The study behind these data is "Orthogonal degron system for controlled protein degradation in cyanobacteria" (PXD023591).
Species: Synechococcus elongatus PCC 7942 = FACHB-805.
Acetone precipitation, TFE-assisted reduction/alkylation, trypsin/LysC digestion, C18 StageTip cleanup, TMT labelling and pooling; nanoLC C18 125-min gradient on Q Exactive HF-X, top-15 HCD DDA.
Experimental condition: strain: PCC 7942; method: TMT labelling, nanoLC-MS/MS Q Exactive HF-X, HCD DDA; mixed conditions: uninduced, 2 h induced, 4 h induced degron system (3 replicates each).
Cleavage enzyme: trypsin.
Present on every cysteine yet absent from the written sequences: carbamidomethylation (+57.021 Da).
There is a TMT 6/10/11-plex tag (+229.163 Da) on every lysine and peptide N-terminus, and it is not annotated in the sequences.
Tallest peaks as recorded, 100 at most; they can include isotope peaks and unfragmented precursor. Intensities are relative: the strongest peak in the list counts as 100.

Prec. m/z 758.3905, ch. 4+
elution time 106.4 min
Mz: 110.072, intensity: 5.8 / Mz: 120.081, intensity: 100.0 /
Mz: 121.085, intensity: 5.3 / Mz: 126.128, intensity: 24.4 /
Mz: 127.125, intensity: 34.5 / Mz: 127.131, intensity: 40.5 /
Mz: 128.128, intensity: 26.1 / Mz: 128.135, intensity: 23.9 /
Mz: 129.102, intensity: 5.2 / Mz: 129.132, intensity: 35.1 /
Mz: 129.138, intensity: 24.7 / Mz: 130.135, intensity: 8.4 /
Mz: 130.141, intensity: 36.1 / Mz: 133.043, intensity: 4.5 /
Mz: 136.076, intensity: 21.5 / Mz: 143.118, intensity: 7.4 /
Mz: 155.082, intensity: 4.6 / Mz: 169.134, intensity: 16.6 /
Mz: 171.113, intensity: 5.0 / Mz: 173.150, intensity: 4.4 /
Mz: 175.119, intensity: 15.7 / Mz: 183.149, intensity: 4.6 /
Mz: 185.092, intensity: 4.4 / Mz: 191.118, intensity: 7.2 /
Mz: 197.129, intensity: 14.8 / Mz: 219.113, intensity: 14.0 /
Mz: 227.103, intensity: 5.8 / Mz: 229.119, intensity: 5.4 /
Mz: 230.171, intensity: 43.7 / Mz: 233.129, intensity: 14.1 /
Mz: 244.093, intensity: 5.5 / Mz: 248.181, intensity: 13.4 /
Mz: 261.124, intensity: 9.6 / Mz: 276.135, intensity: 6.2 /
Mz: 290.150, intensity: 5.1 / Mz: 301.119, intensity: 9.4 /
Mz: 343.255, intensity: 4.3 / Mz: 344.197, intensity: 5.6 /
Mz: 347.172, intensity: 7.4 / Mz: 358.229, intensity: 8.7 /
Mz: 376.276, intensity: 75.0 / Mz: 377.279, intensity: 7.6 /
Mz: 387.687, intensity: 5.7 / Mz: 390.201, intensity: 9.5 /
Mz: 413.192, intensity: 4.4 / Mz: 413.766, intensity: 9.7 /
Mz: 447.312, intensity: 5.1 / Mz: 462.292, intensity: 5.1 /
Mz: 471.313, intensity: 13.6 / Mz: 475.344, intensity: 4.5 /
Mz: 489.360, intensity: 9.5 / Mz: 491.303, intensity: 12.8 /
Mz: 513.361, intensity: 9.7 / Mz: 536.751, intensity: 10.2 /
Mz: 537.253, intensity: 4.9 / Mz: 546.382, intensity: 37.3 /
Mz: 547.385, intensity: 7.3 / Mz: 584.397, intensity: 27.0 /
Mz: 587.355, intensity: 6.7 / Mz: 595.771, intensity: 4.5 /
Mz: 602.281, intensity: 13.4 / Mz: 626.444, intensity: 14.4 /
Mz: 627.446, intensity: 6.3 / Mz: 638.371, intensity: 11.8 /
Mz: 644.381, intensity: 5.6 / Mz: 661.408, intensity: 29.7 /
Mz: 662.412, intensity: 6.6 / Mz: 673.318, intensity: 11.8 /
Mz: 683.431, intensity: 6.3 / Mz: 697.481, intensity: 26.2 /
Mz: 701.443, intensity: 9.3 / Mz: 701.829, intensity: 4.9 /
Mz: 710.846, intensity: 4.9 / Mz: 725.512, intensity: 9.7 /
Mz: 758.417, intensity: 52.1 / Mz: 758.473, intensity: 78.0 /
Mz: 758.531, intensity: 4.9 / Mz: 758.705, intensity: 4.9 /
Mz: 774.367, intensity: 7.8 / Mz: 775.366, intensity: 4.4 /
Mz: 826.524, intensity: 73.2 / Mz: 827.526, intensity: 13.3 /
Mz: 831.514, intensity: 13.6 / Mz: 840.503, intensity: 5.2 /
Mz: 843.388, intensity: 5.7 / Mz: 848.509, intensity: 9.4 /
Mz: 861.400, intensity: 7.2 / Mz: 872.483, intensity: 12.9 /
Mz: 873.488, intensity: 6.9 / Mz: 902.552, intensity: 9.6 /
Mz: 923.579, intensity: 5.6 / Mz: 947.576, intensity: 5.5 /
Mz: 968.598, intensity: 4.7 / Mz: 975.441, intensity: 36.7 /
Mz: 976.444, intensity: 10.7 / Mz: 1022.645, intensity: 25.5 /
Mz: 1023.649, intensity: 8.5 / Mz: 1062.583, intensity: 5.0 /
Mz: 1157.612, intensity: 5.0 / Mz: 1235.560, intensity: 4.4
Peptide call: CPDATSNPYLAFAAM(+15.99)LCAGIDGIK, probability 0.90
Calculated monoisotopic mass: 3029.5066 Da; Error: +8.7 ppm; Share of listed intensity explained: 50%; Observed mass: 3029.533 Da
Assigned peaks:
- imm F, 120.08
- imm F M+1, 121.09
- reporter, 126.13
- reporter, 127.13
- reporter, 127.13
- reporter, 128.13
- reporter, 128.14
- reporter, 129.13
- reporter, 129.14
- reporter, 130.14
- reporter, 130.14
- imm C(cam), 133.04
- imm Y, 136.08
- tag ion, 230.17
- int AFA, 290.15
- y1, 376.28
- y1 M+1, 377.28
- b1, 390.20
- y2, 489.36
- y3, 546.38
- y3 M+1, 547.39
- b3, 602.28
- y4-17, 644.38
- y4, 661.41
- y4 M+1, 662.41
- b4, 673.32
- b5, 774.37
- b5 M+1, 775.37
- y6, 831.51
- b6-18, 843.39
- b6, 861.40
- y7, 902.55
- b7, 975.44
- b7 M+1, 976.44
- y8, 1062.58
- b9, 1235.56